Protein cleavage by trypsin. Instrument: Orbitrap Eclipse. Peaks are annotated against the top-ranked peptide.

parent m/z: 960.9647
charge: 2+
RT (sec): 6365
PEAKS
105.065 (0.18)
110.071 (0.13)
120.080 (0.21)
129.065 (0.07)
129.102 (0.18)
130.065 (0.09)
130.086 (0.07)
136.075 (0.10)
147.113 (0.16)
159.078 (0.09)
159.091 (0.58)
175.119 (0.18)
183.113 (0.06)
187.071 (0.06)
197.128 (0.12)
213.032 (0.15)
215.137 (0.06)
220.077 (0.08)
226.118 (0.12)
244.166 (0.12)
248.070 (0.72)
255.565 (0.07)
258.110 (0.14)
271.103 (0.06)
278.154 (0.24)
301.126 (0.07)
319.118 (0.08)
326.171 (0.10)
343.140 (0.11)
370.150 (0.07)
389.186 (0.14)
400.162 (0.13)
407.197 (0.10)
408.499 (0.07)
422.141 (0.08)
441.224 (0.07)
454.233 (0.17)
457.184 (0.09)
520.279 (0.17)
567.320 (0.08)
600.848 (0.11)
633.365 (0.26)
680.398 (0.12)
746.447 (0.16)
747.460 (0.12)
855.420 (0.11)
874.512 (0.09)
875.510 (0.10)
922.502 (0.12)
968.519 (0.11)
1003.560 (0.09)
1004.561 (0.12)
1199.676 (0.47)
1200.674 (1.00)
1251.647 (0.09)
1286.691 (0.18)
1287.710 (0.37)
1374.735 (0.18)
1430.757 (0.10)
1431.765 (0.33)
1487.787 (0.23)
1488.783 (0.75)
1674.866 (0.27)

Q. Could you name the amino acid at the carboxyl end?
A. K, lysine.

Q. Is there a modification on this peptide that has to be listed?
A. Yes. Present: carbamidomethylation on C2.

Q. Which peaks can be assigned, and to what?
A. 147.11 y1 +K, 278.15 y2 +M, 407.20 y3 +E, 520.28 y4 +L, 633.37 y5 +L, 746.45 y6 +I, 874.51 y7 +Q, 1003.56 y8 +E, 1199.68 y10 +PV, 1286.69 y11 +S, 1430.76 y13 +GS, 1487.79 y14 +G, 248.07 b2 +SC[Carbamidomethyl], 129.10 y1-H2O, 130.09 y1-NH3, 389.19 y3-H2O, 220.08 a2, 326.17 internal PVE, 454.23 internal PVEQ, 680.40 internal PVEQIL, 159.09 immonium W, 875.51 y7 iso1

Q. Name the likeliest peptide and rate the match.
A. SC[Carbamidomethyl]WGGSSPVEQILLEMK
Match confidence: 0.99
Not ruled out: none

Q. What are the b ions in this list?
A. b2.

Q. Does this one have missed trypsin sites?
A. None present.

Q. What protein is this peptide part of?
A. Zinc finger PHD-type domain-containing protein (TGME49_271740, S8F4U4), residues 1455 to 1471.